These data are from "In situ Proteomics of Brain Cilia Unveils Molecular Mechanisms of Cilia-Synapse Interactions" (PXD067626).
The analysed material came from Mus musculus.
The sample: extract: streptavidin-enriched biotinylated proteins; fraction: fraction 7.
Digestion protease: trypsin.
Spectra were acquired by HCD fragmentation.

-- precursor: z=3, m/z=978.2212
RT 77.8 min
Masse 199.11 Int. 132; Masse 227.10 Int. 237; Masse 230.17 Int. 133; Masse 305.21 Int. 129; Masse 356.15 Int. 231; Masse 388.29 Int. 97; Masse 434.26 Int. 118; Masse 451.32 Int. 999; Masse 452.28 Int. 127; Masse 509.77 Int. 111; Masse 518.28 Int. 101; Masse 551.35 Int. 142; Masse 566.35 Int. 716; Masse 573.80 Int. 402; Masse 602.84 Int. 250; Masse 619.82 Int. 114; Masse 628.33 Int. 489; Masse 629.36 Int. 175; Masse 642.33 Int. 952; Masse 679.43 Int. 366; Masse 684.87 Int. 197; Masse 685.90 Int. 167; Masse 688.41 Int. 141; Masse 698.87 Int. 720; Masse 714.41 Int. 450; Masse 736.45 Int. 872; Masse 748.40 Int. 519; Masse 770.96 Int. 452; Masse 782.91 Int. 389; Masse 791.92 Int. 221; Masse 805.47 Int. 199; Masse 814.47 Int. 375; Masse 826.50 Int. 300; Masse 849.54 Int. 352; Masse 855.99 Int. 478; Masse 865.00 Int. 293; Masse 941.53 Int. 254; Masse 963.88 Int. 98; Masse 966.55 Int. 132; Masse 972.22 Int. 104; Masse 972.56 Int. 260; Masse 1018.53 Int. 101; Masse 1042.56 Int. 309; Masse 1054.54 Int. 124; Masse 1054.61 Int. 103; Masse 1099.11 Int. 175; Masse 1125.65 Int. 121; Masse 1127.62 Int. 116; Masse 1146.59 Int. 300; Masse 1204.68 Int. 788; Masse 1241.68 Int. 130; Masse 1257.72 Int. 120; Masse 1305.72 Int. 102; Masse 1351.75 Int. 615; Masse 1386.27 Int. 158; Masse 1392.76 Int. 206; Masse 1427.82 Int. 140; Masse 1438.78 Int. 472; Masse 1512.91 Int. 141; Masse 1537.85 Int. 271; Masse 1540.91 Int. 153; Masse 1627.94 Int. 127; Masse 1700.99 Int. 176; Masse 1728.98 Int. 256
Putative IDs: {"[TMTpro]-ELRPTLNELGISTPEELGLDK[TMTpro]": 0.99}
PTMs: a TMTpro tag on the N-terminus and a TMTpro tag on K21
Chemical formula: C117[13C]14H220N28[15N]4O42
Calculated mass: 2931.6414 Da
Precursor mass error: +0.1 ppm
Explained intensity: 57%
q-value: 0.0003
Protein: Cytochrome c oxidase subunit 5A, mitochondrial (Cox5a, P12787)
Protein positions: 125-145
Species: Mus musculus
Specificity: one end was not made by the enzyme
Fragment annotation:
Masse 199.11 Int. 132 <internal PT>; Masse 227.10 Int. 237 <internal PE>; Masse 230.17 Int. 133 <n/a>; Masse 305.21 Int. 129 <whole tag>; Masse 356.15 Int. 231 <internal PEE>; Masse 388.29 Int. 97 <n/a>; Masse 434.26 Int. 118 <b1>; Masse 451.32 Int. 999 <y1>; Masse 452.28 Int. 127 <n/a>; Masse 509.77 Int. 111 <n/a>; Masse 518.28 Int. 101 <n/a>; Masse 551.35 Int. 142 <n/a>; Masse 566.35 Int. 716 <y2>; Masse 573.80 Int. 402 <n/a>; Masse 602.84 Int. 250 <y8^2>; Masse 619.82 Int. 114 <n/a>; Masse 628.33 Int. 489 <n/a>; Masse 629.36 Int. 175 <b8^2>; Masse 642.33 Int. 952 <n/a>; Masse 679.43 Int. 366 <y3>; Masse 684.87 Int. 197 <n/a>; Masse 685.90 Int. 167 <b9^2>; Masse 688.41 Int. 141 <n/a>; Masse 698.87 Int. 720 <n/a>; Masse 714.41 Int. 450 <b10^2>; Masse 736.45 Int. 872 <y4>; Masse 748.40 Int. 519 <n/a>; Masse 770.96 Int. 452 <b11^2>; Masse 782.91 Int. 389 <n/a>; Masse 791.92 Int. 221 <n/a>; Masse 805.47 Int. 199 <b12-H2O^2>; Masse 814.47 Int. 375 <b12^2>; Masse 826.50 Int. 300 <n/a>; Masse 849.54 Int. 352 <y5>; Masse 855.99 Int. 478 <b13-H2O^2>; Masse 865.00 Int. 293 <b13^2>; Masse 941.53 Int. 254 <n/a>; Masse 963.88 Int. 98 <n/a>; Masse 966.55 Int. 132 <n/a>; Masse 972.22 Int. 104 <prec-H2O^3>; Masse 972.56 Int. 260 <prec-NH3^3>; Masse 1018.53 Int. 101 <n/a>; Masse 1042.56 Int. 309 <b16^2>; Masse 1054.54 Int. 124 <n/a>; Masse 1054.61 Int. 103 <n/a>; Masse 1099.11 Int. 175 <b17^2>; Masse 1125.65 Int. 121 <n/a>; Masse 1127.62 Int. 116 <b18^2>; Masse 1146.59 Int. 300 <n/a>; Masse 1204.68 Int. 788 <y8>; Masse 1241.68 Int. 130 <b20^2>; Masse 1257.72 Int. 120 <b8>; Masse 1305.72 Int. 102 <y9>; Masse 1351.75 Int. 615 <n/a>; Masse 1386.27 Int. 158 <n/a>; Masse 1392.76 Int. 206 <y10>; Masse 1427.82 Int. 140 <b10>; Masse 1438.78 Int. 472 <n/a>; Masse 1512.91 Int. 141 <a11>; Masse 1537.85 Int. 271 <n/a>; Masse 1540.91 Int. 153 <b11>; Masse 1627.94 Int. 127 <b12>; Masse 1700.99 Int. 176 <a13>; Masse 1728.98 Int. 256 <b13>